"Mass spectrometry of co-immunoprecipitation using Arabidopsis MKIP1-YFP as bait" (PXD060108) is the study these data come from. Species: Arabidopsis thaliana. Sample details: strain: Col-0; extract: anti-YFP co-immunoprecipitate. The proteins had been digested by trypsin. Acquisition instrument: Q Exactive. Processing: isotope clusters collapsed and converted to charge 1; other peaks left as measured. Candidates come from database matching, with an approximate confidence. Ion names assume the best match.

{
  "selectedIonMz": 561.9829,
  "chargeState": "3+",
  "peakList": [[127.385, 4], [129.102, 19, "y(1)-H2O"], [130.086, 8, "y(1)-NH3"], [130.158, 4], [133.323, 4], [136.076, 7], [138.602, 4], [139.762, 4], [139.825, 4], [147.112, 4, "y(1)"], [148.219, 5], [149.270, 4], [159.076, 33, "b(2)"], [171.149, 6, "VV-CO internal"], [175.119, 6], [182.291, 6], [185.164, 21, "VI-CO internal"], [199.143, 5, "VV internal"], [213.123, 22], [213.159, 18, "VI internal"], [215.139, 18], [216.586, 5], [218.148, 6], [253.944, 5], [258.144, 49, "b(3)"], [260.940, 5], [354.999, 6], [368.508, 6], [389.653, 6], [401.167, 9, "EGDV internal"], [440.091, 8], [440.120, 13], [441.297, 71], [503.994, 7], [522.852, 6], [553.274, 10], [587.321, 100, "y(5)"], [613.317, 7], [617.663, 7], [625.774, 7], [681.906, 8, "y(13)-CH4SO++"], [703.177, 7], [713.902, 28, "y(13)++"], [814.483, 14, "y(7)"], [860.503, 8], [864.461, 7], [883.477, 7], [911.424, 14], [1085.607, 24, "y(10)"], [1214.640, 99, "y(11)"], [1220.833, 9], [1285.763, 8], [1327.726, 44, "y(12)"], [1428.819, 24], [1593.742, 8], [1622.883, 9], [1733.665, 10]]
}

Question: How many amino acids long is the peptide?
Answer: Peptide length = 16 residues.

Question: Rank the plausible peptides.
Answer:
* TGVVIEGDVVKPPVM[+15.9949]K, very high

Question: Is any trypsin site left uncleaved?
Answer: Zero missed sites.

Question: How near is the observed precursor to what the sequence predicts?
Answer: Calc. m/z 561.9832, error -0.5 ppm.